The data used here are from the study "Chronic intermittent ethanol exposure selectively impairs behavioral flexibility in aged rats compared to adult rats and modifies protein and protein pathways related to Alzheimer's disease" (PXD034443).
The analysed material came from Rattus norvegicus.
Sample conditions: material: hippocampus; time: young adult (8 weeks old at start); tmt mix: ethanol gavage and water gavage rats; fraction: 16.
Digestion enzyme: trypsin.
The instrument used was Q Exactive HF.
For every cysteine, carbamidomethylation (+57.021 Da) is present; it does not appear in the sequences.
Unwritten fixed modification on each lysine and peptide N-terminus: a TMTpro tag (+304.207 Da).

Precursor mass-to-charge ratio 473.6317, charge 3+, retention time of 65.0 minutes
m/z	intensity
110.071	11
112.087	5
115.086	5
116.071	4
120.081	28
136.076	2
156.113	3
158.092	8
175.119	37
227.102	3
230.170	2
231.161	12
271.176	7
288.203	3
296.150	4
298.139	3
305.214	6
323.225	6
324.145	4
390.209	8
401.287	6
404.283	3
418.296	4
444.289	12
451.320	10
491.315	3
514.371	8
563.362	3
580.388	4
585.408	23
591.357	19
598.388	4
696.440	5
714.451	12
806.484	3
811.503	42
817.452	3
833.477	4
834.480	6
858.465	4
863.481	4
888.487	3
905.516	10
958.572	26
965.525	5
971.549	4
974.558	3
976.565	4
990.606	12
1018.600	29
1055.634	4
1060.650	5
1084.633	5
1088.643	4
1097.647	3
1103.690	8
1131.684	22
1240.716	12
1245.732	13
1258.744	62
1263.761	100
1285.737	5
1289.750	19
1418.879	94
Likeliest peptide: RFPEALLLR
Match confidence: 99%
Mods: only the fixed ones
Molecular formula: C60[13C]7H112N16[15N]2O15
Monoisotopic mass: 1417.8730 Da
Error: +0.2 ppm
Matched intensity: 56%
Backbone bonds with an ion: 8 of 8
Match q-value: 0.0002
Measured neutral mass: 1417.873 Da
Residues whose order the peaks leave open: none
Assigned peaks: 112.087 [immonium R-NH3]; 120.081 [immonium F]; 158.092 [y1-NH3]; 175.119 [y1]; 231.161 [b1++]; 271.176 [y2-NH3]; 288.203 [y2]; 298.139 [int(PEA)]; 305.214 [tag ion]; 401.287 [y3]; 514.371 [y4]; 580.388 [a2]; 585.408 [y5]; 591.357 [b2-NH3]; 696.440 [y6-H2O]; 714.451 [y6]; 806.484 [a4]; 811.503 [y7]; 817.452 [b4-NH3]; 834.480 [b4]; 888.487 [b5-NH3]; 905.516 [b5]; 958.572 [y8]; 990.606 [a6]; 1018.600 [b6]; 1103.690 [a7]; 1131.684 [b7]; 1418.879 [precursor]